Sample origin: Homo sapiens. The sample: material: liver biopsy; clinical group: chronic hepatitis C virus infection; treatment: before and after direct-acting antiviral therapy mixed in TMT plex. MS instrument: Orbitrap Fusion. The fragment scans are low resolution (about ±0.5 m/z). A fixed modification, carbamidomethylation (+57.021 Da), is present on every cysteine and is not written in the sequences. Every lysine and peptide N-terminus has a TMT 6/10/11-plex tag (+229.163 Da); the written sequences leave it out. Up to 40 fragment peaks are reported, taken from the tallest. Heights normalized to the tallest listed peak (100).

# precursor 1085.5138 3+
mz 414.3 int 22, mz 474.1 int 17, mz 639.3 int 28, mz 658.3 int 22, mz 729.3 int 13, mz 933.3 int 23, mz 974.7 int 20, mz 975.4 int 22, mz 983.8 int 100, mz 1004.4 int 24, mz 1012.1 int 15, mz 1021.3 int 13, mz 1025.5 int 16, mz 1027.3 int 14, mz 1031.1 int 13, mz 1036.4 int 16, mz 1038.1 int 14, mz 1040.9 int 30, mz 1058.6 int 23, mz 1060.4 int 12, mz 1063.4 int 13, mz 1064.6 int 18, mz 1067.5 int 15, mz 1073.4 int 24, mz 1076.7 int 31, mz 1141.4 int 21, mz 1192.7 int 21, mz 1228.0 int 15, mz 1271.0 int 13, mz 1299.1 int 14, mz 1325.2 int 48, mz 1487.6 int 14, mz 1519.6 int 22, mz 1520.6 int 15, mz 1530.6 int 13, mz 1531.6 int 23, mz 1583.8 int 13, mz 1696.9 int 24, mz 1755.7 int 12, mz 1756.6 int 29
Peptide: no peptide assigned